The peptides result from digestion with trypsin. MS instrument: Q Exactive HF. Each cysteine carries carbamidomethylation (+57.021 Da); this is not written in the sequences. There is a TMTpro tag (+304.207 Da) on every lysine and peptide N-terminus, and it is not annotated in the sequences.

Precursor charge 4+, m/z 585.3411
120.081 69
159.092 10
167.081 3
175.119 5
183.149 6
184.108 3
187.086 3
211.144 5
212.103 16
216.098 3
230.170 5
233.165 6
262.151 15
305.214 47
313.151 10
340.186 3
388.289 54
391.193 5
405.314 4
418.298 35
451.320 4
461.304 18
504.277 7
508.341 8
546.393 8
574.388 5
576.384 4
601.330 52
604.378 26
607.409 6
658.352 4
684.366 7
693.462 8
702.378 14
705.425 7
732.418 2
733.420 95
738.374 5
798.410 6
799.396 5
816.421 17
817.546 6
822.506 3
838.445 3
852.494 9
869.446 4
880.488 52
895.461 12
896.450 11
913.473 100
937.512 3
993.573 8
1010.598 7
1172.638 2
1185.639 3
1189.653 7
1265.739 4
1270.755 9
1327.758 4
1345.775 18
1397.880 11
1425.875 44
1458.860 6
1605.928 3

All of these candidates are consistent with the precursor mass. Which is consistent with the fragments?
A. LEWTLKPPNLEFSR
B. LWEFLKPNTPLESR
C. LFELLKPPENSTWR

B fits best. b and y ions matched: 5 for A, 17 for B and 2 for C.

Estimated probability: 99%
Ion assignments: y1 = 175.119, y2 = 262.151, y3 = 391.193, y4 = 504.277, y5 = 601.330, y6 = 702.378, y7 = 816.421, y8 = 913.473, y9 = 1345.775, y10 = 1458.860, y11 = 1605.928, b1 = 418.298, b2 = 604.378, b3 = 733.420, b4 = 880.488, b5 = 993.573, b6 = 1425.875, y6-H2O = 684.366, y7-H2O = 798.410, y7-NH3 = 799.396, y8-H2O = 895.461, y8-NH3 = 896.450, y9-H2O = 1327.758, a2 = 576.384, a3 = 705.425, a4 = 852.494, a6 = 1397.880, internal-PL-CO = 183.149, internal-PN-CO = 184.108, internal-PL = 211.144, internal-PN = 212.103, internal-NT = 216.098, internal-PNT = 313.151, internal-PLE = 340.186, internal-LK = 546.393, internal-FLK = 693.462, internal-EFLK = 822.506, F immonium = 120.081, W immonium = 159.092, whole tag = 305.214